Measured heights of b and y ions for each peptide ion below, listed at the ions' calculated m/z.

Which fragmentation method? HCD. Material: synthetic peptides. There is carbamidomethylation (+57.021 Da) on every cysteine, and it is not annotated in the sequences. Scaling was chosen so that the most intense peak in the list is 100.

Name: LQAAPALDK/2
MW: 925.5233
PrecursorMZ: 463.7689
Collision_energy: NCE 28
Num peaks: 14
147.113 5 y1
242.150 78 b2
262.140 13 y2
272.160 17 y5++
307.679 4 y6++
313.187 21 b3
375.224 11 y3
384.224 3 b4
407.227 8 y8++
446.261 6 y4
543.314 58 y5
614.351 20 y6
685.388 100 y7
813.446 6 y8

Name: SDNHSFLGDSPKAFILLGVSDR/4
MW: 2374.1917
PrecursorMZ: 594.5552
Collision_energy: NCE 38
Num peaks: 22
175.119 25 y1
203.066 3 b2
290.146 2 y2
323.680 2 y6++
377.178 25 y3
454.168 7 b4
476.246 14 y4
533.268 100 y5
541.200 10 b5
643.294 2 b12++
646.352 34 y6
678.813 14 b13++
688.269 8 b6
752.347 12 b14++
759.436 5 y7
801.353 12 b7
808.889 5 b15++
858.374 3 b8
973.401 12 b9
1060.433 14 b10
1157.486 2 b11
1285.581 1 b12

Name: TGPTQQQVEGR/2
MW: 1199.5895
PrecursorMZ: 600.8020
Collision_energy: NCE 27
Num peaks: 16
159.076 2 b2
175.119 2 y1
232.140 13 y2
256.129 4 b3
357.177 6 b4
361.183 12 y3
460.251 11 y4
485.235 6 b5
521.767 100 y9++
550.278 24 y10++
588.310 15 y5
716.369 27 y6
844.427 16 y7
945.475 11 y8
969.464 6 b9
1042.528 5 y9

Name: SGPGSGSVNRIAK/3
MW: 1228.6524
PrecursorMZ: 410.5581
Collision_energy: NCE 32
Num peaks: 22
145.061 29 b2
147.113 26 y1
218.150 14 y2
242.114 8 b3
299.135 4 b4
301.193 1 y5++
331.234 3 y3
350.727 3 y6++
386.167 6 b5
394.243 10 y7++
422.754 22 y8++
466.270 34 y9++
487.335 3 y4
494.780 100 y10++
543.307 25 y11++
571.817 6 y12++
601.378 24 y5
700.446 14 y6
787.478 10 y7
844.500 20 y8
931.532 9 y9
988.553 20 y10